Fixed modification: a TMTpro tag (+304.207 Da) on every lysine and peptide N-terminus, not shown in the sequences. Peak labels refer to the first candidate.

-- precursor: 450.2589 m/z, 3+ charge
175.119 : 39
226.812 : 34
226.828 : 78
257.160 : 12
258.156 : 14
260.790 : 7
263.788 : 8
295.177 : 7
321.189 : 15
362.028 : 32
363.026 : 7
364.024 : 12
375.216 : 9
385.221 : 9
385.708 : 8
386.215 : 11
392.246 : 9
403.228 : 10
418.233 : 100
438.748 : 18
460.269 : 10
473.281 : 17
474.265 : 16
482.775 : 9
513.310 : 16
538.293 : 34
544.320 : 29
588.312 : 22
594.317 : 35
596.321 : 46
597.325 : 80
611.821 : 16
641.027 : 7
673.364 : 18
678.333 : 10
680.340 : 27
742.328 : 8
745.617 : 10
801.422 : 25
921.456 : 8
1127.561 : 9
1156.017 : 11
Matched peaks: 175.119: y1 +R, 473.281: y4 +AQV, 544.320: y5 +A, 673.364: y6 +E, 801.422: y7 +Q, 392.246: b1 +S, 403.228: b4²⁺ +RQE, 438.748: b5²⁺ +A, 474.265: b6²⁺ +A, 538.293: b7²⁺ +Q, 257.160: y2-NH3, 385.221: y3-NH3
Shortlist:
  SRQEAAQVR: 0.99
Modifications: only the fixed ones
Formula: C49[13C]7H98N18[15N]2O18
Calculated mass: 1347.7544 Da
Precursor error: +0.4 ppm
Intensity explained: 26%

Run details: Protease: trypsin. Acquisition was done on Orbitrap Fusion Lumos.